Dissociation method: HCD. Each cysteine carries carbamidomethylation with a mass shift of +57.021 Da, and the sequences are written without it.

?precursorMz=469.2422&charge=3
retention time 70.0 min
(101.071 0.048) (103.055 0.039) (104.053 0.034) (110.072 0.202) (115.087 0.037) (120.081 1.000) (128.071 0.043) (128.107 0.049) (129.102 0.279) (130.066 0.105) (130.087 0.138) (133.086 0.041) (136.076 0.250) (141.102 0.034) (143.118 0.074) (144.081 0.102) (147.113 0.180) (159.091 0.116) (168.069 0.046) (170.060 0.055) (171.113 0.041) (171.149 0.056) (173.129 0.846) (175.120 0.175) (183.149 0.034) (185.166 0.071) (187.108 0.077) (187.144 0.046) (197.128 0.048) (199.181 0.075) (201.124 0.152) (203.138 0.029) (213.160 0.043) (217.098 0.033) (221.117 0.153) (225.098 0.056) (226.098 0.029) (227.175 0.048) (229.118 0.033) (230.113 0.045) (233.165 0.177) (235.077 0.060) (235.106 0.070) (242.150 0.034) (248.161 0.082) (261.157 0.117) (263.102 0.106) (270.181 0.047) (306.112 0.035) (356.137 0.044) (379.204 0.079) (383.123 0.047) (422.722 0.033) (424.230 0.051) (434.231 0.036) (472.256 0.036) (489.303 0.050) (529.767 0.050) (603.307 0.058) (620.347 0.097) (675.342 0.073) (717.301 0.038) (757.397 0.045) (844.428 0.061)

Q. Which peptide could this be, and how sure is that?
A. SLFDVSHMLQTK
ID confidence: 99%

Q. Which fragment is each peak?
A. y1 (147.113), y2 (248.161), y4 (489.303), y5 (620.347), y6 (757.397), y6²⁺ (379.204), y7 (844.428), y7²⁺ (422.722), y8²⁺ (472.256), y9²⁺ (529.767), y10²⁺ (603.307), b2 (201.124), y1-H2O (129.102), y1-NH3 (130.087), a2 (173.129), int. VS (187.108), int. SH (225.098), int. QT (230.113), int. FD-CO (235.106), int. LQ (242.150), int. FD (263.102), int. SHM (356.137), imm Q (101.071), imm M (104.053), imm H (110.072), imm F (120.081)

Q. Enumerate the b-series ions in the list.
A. b2.